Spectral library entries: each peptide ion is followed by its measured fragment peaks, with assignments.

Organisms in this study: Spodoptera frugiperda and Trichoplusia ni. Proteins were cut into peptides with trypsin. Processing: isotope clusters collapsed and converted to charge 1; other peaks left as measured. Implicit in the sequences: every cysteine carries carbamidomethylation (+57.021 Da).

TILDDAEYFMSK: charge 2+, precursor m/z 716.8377
110.0717|4
120.0810|21 <immonium F>
129.1024|12 <y1-H2O>
130.0864|4 <y1-NH3>
136.0758|17 <immonium Y>
142.1225|3
143.1177|4
147.1127|10 <y1>
153.0661|2
155.0812|2
157.1335|5
165.1037|1
169.1336|2
171.1130|2
173.1279|2
174.0544|1
175.1192|5
183.0549|3
183.1129|3
183.1492|3
185.1286|2
185.1653|2
187.0714|2 <DA internal>
187.1441|100 <a2>
197.1286|3 <b2-H2O>
199.1807|3 <IL-CO internal>
201.0872|3 <AE internal>
201.1232|4 <LD-CO internal>
211.1439|1
213.1597|2
215.1391|22 <b2>
216.1396|2
226.1192|2
227.1021|2
227.1761|2 <IL internal>
229.1190|3 <LD internal>
233.1651|2
234.1449|10 <y2>
244.1659|3
261.1577|2
276.1337|2
283.1426|3 <YF-CO internal>
284.1576|1
286.1767|3
293.1135|1 <EY internal>
302.0984|2 <DDA internal>
311.1391|3 <YF internal>
316.1147|3 <DAE internal>
318.1783|2
344.1426|4 <LDD internal>
364.1506|2 <AEY internal>
365.1865|7 <y3>
431.1401|4 <DDAE internal>
431.2613|3
512.2537|9 <y4>
544.2309|2
594.2052|4
675.3162|6 <y5>
804.3597|4 <y6>
875.3978|5 <y7>
990.4255|4 <y8>
1105.4521|7 <y9>
1218.5377|5 <y10>
Confidence: 0.99